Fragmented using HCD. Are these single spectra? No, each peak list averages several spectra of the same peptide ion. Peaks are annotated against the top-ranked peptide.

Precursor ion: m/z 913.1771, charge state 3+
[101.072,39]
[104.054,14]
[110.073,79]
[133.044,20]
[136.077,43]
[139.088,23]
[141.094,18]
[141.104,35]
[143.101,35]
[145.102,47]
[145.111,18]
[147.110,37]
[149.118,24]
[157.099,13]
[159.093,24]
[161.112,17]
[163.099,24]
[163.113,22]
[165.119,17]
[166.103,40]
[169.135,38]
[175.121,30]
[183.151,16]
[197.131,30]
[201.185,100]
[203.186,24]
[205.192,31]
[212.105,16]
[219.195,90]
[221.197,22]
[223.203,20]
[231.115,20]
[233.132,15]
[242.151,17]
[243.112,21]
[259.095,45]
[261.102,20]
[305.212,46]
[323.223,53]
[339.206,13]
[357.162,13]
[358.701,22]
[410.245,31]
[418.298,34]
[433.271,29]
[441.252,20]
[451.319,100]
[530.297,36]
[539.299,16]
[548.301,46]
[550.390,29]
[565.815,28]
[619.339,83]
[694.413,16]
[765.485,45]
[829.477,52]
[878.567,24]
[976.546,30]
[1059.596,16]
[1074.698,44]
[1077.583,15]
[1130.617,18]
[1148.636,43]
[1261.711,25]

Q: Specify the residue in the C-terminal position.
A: Lysine, i.e. K.

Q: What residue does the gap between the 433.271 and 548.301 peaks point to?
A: Between the peaks lies a gap of 115.030, matching aspartate (D), for which the residue mass is 115.027.

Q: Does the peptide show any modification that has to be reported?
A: Yes. To report: an iTRAQ 8-plex tag on the N-terminus, carbamidomethylation on C12 and an iTRAQ 8-plex tag on K19.

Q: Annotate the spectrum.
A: 451.319 (y1); 550.390 (y2); 765.485 (y4); 878.567 (y5); 1074.698 (y7); 433.271 (b1); 548.301 (b2); 619.339 (b3); 829.477 (b5); 976.546 (b6); 1077.583 (b7); 1148.636 (b8); 1261.711 (b9); 530.297 (b2-H2O); 1059.596 (b7-H2O); 1130.617 (b8-H2O); 357.162 (int. C(cam)PV); 101.072 (imm(Q)); 133.044 (imm(C(cam))); 305.212 (tag ion)

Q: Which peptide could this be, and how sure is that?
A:
1. (itraq8)-QDAPLFTAIQNC(cam)PVLSQVK(itraq8), 99%

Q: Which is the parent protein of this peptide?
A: Glycogen debranching enzyme (glgX, P15067), residues 349 to 367.

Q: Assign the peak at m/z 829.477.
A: m/z 829.477 is identified as b5, representing the first 5 residues (QDAPL), charge 1+.

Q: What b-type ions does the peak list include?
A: b1, b2, b3, b5, b6, b7, b8 and b9.